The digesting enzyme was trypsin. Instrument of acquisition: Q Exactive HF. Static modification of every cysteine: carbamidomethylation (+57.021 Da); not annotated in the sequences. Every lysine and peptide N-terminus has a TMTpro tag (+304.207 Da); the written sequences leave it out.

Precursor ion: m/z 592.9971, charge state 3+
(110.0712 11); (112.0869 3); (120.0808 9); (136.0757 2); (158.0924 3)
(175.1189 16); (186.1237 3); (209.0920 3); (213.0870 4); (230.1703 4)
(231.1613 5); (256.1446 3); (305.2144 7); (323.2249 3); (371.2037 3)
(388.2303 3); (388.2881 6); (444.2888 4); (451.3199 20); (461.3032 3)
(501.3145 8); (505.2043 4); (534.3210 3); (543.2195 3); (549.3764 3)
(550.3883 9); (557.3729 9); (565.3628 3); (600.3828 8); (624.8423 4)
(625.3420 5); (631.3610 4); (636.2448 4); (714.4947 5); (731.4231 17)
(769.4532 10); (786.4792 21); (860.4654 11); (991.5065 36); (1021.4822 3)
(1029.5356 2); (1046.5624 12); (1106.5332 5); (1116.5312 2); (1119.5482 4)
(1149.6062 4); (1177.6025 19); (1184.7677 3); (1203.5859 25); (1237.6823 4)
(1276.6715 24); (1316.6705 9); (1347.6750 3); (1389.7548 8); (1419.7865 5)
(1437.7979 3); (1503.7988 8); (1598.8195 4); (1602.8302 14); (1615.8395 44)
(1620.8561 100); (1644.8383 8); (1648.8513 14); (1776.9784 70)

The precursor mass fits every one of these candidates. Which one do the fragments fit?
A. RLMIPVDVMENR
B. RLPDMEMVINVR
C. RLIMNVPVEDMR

It is B, RLPDMEMVINVR. Matched b and y ions stand at 4 for A, 17 for B and 4 for C.

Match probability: 0.99
Fragment annotation:
- 112.0869: immonium R-17
- 158.0924: y1-17
- 175.1189: y1
- 231.1613: b1^2
- 305.2144: tag ion
- 371.2037: y3-17
- 388.2303: y3
- 501.3145: y4
- 557.3729: b2-17
- 600.3828: y5
- 731.4231: y6
- 769.4532: b4-17
- 786.4792: b4
- 860.4654: y7
- 991.5065: y8
- 1029.5356: b6-17
- 1046.5624: b6
- 1106.5332: y9
- 1149.6062: a7
- 1177.6025: b7
- 1203.5859: y10
- 1276.6715: b8
- 1316.6705: y11
- 1389.7548: b9
- 1503.7988: b10
- 1776.9784: precursor